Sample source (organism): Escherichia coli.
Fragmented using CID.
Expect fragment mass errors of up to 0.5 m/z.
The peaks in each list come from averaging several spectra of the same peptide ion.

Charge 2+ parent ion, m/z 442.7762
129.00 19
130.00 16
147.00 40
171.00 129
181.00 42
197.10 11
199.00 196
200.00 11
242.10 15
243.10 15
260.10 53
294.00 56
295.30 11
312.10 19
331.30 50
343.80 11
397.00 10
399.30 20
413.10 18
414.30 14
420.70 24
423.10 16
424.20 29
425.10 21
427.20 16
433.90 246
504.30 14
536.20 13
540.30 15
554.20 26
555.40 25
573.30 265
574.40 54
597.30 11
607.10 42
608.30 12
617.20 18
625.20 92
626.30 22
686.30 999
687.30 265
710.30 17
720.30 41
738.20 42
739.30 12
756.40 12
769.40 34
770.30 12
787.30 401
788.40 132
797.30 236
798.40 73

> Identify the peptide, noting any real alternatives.
1. PTIELALK - confident

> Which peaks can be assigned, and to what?
y1 (147.00), a2 (171.00), b2-H2O (181.00), b2 (199.00), y2 (260.10), b3-H2O (294.00), y3 (331.30), prec-H2O++ (433.90), b5 (554.20), y5 (573.30), y5 isotope (574.40), b6-H2O (607.10), b6 (625.20), b6 isotope (626.30), y6 (686.30), y6 isotope (687.30), b7-H2O (720.30), b7 (738.20), b7 isotope (739.30), y7-H2O (769.40), y7-H2O isotope (770.30), y7 (787.30), y7 isotope (788.40)

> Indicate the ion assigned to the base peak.
The ion observed at m/z 686.30 is y6. It represents the last 6 residues (IELALK), charge 1+.

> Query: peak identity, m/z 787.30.
m/z 787.30 = y7; the last 7 residues (TIELALK), charge 1+.

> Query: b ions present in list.
b2, b5, b6 and b7.

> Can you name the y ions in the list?
y1, y2, y3, y5, y6 and y7.